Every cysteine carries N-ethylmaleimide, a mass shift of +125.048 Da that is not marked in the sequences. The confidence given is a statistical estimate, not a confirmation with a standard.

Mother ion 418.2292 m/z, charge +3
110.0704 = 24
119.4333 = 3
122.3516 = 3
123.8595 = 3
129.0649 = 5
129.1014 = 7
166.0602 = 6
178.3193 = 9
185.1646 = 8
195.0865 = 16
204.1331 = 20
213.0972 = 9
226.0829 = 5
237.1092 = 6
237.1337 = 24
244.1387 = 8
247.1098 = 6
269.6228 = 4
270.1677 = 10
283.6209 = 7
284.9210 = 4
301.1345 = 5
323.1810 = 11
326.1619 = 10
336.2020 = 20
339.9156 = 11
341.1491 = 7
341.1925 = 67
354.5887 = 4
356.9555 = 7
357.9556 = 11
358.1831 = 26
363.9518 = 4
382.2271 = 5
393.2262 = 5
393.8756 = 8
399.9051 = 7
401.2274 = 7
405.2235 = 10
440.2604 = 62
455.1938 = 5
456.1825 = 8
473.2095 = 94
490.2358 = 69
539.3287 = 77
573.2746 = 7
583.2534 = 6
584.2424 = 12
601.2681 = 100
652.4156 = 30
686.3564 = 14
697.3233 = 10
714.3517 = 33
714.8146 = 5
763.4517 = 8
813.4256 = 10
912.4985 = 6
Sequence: RSNDQLVVHGK [almost certain]
Mods: none
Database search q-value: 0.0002
Order taken from the database: R1-S2, G10-K11
Fragment matches: 110.0704 = imm(H), 129.1014 = y_1-H2O, 195.0865 = int(HG), 204.1331 = y_2, 237.1092 = b_4++, 237.1337 = int(VH), 244.1387 = b_2, 270.1677 = y_5++, 301.1345 = b_5++, 323.1810 = y_3-H2O, 336.2020 = int(VVH), 341.1925 = y_3, 358.1831 = b_3, 382.2271 = y_7-NH3++, 393.2262 = int(VVHG), 440.2604 = y_4, 455.1938 = b_4-H2O, 456.1825 = b_4-NH3, 473.2095 = b_4, 539.3287 = y_5, 573.2746 = a_5, 583.2534 = b_5-H2O, 584.2424 = b_5-NH3, 601.2681 = b_5, 652.4156 = y_6, 686.3564 = a_6, 697.3233 = b_6-NH3, 714.3517 = b_6, 763.4517 = y_7-NH3, 813.4256 = b_7, 912.4985 = b_8

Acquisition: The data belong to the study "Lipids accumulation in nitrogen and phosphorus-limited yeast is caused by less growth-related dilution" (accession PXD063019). The study covers Yarrowia lipolytica and Rhodotorula toruloides. Conditions of this sample: strain: IFO0880; material: cells; method: label-free data-dependent acquisition, Orbitrap Fusion Lumos. Enzyme: trypsin. Ion dissociation was performed by HCD.